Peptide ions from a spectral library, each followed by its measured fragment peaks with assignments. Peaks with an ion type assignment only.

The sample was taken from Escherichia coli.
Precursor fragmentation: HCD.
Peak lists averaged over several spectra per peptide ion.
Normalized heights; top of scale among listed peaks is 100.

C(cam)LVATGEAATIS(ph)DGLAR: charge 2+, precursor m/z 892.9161
133.04 | 11 a1;
173.09 | 3 int AT;
175.12 | 14 y1;
246.13 | 100 a2;
246.16 | 7 y2;
274.12 | 90 b2;
345.20 | 13 a3;
373.19 | 63 b3;
416.26 | 43 y4;
444.23 | 12 b4;
531.29 | 5 y5;
600.31 | 12 y6-H3PO4;
698.28 | 6 y6;
713.33 | 3 b7-H2O;
713.39 | 16 y7-H3PO4;
885.48 | 32 y9-H3PO4;
956.52 | 29 y10-H3PO4;
983.45 | 7 y9;
1054.49 | 5 y10;
1085.56 | 13 y11-H3PO4;
1142.58 | 53 y12-H3PO4;
1240.55 | 8 y12;
1243.63 | 46 y13-H3PO4;
1314.66 | 60 y14-H3PO4;
1412.64 | 6 y14;
1413.74 | 21 y15-H3PO4
ID confidence: firm, 99%

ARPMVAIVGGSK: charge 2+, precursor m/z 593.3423
129.10 | 100 y1-H2O;
130.09 | 55 y1-NH3;
147.11 | 92 y1;
157.10 | 13 int VG;
157.13 | 19 int AI-CO;
185.13 | 16 int AI;
201.11 | 15 int PM-CO;
211.12 | 76 b2-NH3;
214.12 | 10 int VGG;
216.13 | 19 y2-H2O;
228.15 | 30 b2;
229.10 | 15 int PM;
234.15 | 49 y2;
291.17 | 30 y3;
313.68 | 11 b6(2+);
328.17 | 19 int PMV;
330.18 | 9 y4-H2O;
348.19 | 65 y4;
399.21 | 31 int PMVA;
447.26 | 31 y5;
512.29 | 12 int PMVAI;
527.31 | 14 a5;
555.31 | 22 b5;
560.34 | 7 y6;
584.34 | 10 p-H2O(2+);
626.35 | 88 b6;
631.38 | 10 y7;
711.43 | 53 a7;
739.43 | 80 b7;
810.50 | 38 a8;
838.50 | 21 b8;
895.52 | 16 b9;
924.55 | 27 a10;
952.54 | 23 b10;
958.54 | 19 y10;
1011.58 | 28 a11;
1039.58 | 10 b11
ID confidence: firm, 99%

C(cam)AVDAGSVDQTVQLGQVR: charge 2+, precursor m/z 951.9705
133.04 | 12 a1;
175.12 | 25 y1;
187.07 | 4 int DA;
204.08 | 58 a2;
215.10 | 6 int VD;
232.08 | 100 b2;
274.19 | 13 y2;
303.15 | 12 a3;
331.14 | 63 b3;
402.25 | 8 y3;
428.16 | 6 b4-H2O;
446.17 | 32 b4;
459.27 | 55 y4;
489.21 | 5 a5;
517.21 | 11 b5;
572.35 | 29 y5;
574.23 | 5 b6;
643.25 | 9 b7-H2O;
661.26 | 7 b7;
683.38 | 4 y6-NH3;
700.41 | 43 y6;
742.32 | 6 b8-H2O;
760.33 | 2 b8;
799.48 | 22 y7;
900.53 | 26 y8;
1011.56 | 8 y9-NH3;
1028.59 | 29 y9;
1126.59 | 5 y10-NH3;
1143.61 | 59 y10;
1242.68 | 25 y11;
1329.71 | 23 y12;
1368.72 | 3 y13-H2O;
1369.71 | 4 y13-NH3;
1386.73 | 56 y13;
1457.77 | 24 y14;
1555.78 | 4 y15-NH3;
1572.80 | 38 y15;
1671.86 | 8 y16
ID confidence: firm, 99%